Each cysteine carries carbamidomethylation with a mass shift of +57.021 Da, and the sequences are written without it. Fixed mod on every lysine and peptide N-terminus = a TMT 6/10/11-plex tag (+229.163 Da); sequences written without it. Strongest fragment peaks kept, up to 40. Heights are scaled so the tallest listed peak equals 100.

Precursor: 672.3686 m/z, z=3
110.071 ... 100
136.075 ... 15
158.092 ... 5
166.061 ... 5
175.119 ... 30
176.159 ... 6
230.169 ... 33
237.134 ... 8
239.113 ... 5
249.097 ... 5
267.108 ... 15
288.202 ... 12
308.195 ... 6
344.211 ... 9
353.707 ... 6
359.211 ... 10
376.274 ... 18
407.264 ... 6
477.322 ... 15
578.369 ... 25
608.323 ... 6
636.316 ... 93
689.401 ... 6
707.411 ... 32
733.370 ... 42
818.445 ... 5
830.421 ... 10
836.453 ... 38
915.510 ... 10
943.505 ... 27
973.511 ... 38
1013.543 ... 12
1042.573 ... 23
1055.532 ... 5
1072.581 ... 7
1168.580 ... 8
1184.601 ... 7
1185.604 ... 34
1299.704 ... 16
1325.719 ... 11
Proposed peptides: {"NYEPPIVHEETTK": "very strong"}
Chemical formula: C85[13C]8H145N19[15N]2O28; Matched intensity: 78%; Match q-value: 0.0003; Organism: Nematostella vectensis; Observed mass: 2014.084 Da
Fragment annotation: y1 +K = 376.274; y2 +T = 477.322; y3 +T = 578.369; y4 +E = 707.411; y5 +E = 836.453; y6 +H = 973.511; y7 +V = 1072.581; b1 +N = 344.211; b3 +YE = 636.316; b4 +P = 733.370; b5 +P = 830.421; b6 +I = 943.505; b7 +V = 1042.573; y4-H2O = 689.401; y5-H2O = 818.445; a3 = 608.323; a6 = 915.510; internal-VH = 237.134; internal-HE-CO = 239.113; internal-HE-H2O = 249.097; internal-HE = 267.108; internal-PPI = 308.195; internal-PPIV = 407.264; Imm-H = 110.071; Imm-Y = 136.075; tag ion = 230.169

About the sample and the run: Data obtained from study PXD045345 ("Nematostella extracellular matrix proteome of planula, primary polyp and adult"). This sample is of Nematostella vectensis origin. Experimental condition: material: decellularized mesoglea (extracellular matrix). Peptides were produced with trypsin as the protease. Instrument used: Q Exactive.